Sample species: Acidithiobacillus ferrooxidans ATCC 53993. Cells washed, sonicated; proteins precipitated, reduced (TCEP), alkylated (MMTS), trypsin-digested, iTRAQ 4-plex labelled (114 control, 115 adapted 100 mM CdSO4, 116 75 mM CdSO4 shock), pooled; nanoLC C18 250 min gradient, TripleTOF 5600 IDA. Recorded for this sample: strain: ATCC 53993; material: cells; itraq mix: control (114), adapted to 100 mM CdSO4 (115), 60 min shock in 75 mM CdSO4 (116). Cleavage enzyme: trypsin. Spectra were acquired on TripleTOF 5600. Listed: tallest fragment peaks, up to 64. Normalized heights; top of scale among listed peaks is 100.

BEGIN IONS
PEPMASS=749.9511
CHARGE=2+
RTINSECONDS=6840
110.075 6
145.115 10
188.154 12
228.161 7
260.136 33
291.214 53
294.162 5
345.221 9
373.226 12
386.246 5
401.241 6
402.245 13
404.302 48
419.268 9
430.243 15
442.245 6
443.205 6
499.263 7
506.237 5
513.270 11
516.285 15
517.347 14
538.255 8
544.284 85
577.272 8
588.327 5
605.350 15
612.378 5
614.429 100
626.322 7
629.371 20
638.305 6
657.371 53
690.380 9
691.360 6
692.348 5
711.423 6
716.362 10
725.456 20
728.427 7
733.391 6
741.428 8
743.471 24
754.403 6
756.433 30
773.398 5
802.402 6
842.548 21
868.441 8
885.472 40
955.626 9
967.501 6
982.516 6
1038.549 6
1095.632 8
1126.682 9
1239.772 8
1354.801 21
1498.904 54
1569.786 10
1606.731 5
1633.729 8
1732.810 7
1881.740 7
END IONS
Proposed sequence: [iTRAQ4plex]-DLGNLVEPIIK[iTRAQ4plex]
Confidence: high, 99%
Formula: C63[13C]6H119N15[15N]2O19
Mass error: -8.9 ppm
Intensity explained: 69%
Explained peaks: b1 260.136; y1 291.214; a2 345.221; b2 373.226; a3 402.245; y2 404.302; b3 430.243; a4 516.285; b4 544.284; y4 614.429; a5 629.371; b5 657.371; y5-H2O 725.456; y5 743.471; b6 756.433; y6 842.548; b7-NH3 868.441; b7 885.472; y7 955.626; b8 982.516; b9 1095.632; y9 1126.682; y10 1239.772; p 1498.904